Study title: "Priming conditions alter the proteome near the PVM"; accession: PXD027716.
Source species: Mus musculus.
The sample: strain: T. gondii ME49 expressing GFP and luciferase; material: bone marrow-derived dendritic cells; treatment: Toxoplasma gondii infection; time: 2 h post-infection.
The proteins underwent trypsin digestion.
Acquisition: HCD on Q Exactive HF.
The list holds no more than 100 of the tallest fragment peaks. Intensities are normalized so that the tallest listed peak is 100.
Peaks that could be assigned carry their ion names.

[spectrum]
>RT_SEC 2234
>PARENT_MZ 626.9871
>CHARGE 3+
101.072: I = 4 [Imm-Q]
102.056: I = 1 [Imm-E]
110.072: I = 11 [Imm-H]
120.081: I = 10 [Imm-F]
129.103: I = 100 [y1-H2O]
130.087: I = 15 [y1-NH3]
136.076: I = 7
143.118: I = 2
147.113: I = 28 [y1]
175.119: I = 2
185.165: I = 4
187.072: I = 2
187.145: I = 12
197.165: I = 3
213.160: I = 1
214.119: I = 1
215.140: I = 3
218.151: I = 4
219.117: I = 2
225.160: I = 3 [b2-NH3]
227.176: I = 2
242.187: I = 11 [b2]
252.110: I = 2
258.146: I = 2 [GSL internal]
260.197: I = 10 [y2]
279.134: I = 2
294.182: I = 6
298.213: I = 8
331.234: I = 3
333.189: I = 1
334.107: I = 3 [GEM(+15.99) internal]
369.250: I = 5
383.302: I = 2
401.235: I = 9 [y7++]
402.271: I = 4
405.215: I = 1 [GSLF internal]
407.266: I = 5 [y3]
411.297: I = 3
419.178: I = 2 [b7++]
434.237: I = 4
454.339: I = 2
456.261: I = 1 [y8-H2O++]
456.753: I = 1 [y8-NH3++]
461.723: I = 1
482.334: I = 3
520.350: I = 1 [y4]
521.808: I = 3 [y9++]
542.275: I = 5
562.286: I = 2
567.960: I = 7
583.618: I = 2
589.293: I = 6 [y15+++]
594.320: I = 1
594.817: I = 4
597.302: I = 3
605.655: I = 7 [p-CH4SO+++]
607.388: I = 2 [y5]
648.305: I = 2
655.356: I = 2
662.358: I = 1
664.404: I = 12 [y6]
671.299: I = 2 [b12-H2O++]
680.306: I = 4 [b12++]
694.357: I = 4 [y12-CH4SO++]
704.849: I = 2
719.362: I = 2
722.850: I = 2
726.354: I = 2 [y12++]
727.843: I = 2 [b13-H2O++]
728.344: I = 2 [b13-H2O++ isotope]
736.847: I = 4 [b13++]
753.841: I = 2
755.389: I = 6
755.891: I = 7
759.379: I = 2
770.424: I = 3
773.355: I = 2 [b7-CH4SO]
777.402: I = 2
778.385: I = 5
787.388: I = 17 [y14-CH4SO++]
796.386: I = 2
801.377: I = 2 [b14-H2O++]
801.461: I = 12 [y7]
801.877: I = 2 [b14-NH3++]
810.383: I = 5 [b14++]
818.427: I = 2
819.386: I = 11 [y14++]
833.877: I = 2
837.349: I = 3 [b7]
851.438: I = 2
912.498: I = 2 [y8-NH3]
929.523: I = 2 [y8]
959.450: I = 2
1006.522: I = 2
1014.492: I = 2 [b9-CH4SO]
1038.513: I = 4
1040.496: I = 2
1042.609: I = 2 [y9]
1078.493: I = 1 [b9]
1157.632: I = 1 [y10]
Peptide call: LKGEM(+15.99)M(+15.99)DLQHGSLFLK, 99%
Calculated mass: 1877.9379 Da
Precursor error: +0.8 ppm
Backbone bonds with an ion: 13 of 15
Species: Mus musculus
Measured neutral mass: 1877.939 Da
Stretches of unproven order: G3-E4